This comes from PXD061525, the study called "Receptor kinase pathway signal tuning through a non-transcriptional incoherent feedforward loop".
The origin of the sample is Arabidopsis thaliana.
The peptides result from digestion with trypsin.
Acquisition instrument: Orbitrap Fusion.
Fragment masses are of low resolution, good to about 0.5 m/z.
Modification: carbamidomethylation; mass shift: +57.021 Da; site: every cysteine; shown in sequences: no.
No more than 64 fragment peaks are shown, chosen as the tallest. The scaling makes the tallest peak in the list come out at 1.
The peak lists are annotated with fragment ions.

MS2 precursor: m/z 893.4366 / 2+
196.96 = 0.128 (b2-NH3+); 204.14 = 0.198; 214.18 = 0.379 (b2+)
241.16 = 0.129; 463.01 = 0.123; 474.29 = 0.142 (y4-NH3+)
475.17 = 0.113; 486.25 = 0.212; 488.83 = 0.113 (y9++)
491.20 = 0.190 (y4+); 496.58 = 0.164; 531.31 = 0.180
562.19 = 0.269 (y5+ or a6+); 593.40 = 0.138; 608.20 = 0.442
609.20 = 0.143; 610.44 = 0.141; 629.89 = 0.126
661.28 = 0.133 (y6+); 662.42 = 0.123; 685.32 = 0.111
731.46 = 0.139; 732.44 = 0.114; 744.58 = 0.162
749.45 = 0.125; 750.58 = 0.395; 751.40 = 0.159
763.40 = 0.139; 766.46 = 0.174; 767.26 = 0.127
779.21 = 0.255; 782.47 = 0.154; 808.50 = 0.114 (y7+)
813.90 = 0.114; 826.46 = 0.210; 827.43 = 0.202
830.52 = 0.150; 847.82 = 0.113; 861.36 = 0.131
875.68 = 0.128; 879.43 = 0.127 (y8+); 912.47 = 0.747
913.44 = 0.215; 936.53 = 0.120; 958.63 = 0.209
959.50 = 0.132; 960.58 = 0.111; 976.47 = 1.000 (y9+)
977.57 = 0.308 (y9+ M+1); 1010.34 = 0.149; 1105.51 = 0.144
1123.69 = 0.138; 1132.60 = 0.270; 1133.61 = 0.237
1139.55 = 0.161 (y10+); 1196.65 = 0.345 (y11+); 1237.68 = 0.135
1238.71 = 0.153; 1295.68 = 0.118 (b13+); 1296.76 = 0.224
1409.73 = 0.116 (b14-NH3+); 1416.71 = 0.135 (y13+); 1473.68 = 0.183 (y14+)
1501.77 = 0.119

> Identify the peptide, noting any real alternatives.
VNVGGYGYPAM(+15.99)VAMNVK, very high

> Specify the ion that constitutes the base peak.
Identity of m/z 976.47: y9+ - the last 9 residues (PAMVAMNVK), charge 1+.

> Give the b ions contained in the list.
b2 and b13.